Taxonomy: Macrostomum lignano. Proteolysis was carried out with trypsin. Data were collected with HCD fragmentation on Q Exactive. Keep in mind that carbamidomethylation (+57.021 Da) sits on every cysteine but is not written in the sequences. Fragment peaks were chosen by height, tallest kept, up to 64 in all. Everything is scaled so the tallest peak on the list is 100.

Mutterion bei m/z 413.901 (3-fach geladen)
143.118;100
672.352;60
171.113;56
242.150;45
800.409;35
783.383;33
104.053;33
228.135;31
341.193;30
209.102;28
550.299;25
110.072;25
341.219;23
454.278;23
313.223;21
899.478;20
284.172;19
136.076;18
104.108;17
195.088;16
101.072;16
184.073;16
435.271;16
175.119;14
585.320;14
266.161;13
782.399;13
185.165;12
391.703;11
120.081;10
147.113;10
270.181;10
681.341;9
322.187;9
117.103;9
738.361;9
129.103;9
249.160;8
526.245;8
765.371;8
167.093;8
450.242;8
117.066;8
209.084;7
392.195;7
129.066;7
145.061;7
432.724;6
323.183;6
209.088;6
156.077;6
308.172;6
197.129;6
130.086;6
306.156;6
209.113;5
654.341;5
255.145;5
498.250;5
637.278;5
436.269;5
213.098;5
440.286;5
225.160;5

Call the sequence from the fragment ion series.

Precursor m/z 413.901, charge 3+, neutral mass 1238.681 Da.

y series, C-terminal end first, starting from the mass of water plus a proton (19.018):
y1 147.113: +128.095 = K
y2 284.172: +137.059 = H
y3 341.193: +57.021 = G
y4 454.278: +113.085 = L/I
y5 585.320: +131.042 = M
y6 672.352: +87.032 = S
y7 800.409: +128.057 = Q
y8 899.478: +99.069 = V
From the last y ion to the whole peptide (MH+): 340.21 = a gap that this step does not resolve

b ladder, read from the N-terminal end, beginning with a proton (1.007):
b2 171.113: +170.106 = a gap that fits A + V, or G + L/I (order open)
b3 228.135: +57.022 = G
b4 341.219: +113.084 = L/I
b5 440.286: +99.067 = V

These steps get as far as [gap 170.106]GLVQSMLGHK, leaving the gaps open. Read L as L or I.

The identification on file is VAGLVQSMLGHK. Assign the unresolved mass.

170.106 = VA (calculated 170.106)
Total: 1238.681 Da calculated, 1238.681 Da from the precursor.

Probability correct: 99%
Explained peaks:
101.072  immonium Q
104.053  immonium M
110.072  immonium H
129.066  internal AG
129.103  y1-18
130.086  y1-17
143.118  a2
147.113  y1
167.093  internal GH-28
171.113  b2
195.088  internal GH
228.135  b3
242.150  internal AGL
266.161  y2-18
270.181  internal GLV
284.172  y2
308.172  internal LGH
313.223  a4
323.183  y3-18
341.193  y3
341.219  b4
391.703  y7-18^2
392.195  y7-17^2
436.269  y4-18
440.286  b5
450.242  y8^2
454.278  y4
585.320  y5
654.341  y6-18
672.352  y6
782.399  y7-18
783.383  y7-17
800.409  y7
899.478  y8
Probable co-eluting peptide: SGMDIFR/2 at m/z 413.20, with b2 145.061, y1 175.119, y2 322.187, y3 435.271, y4 550.299, y5 681.341, y6 738.361